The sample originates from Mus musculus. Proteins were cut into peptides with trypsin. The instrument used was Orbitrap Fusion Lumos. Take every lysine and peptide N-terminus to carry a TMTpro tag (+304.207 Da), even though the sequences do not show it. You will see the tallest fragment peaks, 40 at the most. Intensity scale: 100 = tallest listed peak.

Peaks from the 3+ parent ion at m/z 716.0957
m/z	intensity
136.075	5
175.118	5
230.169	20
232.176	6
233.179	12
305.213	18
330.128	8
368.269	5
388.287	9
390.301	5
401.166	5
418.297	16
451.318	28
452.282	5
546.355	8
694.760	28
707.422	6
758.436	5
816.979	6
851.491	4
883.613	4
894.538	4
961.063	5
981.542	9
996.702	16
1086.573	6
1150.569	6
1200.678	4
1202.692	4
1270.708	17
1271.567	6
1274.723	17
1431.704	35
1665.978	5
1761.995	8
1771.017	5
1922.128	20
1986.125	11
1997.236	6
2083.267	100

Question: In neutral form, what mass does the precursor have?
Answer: (m/z − 1.00728) × 3 = 2145.265 Da.

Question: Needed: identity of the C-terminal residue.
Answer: That is lysine (K).

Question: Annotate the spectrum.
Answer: y1 = 451.32; y2 = 883.61; y3 = 996.70; b1 = 418.30; b2 = 546.36; b7 = 1150.57; b4-64 = 758.44; b7-64 = 1086.57; a1 = 390.30; p-64(3+) = 694.76; whole tag = 305.21

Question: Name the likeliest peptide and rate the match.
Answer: LQM(+15.99)EVNDIKK
Match probability: 99%

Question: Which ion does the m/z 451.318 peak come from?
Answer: For m/z 451.318, the assignment is y1: the last residue (K), charge 1+.

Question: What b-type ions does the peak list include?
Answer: b1, b2 and b7.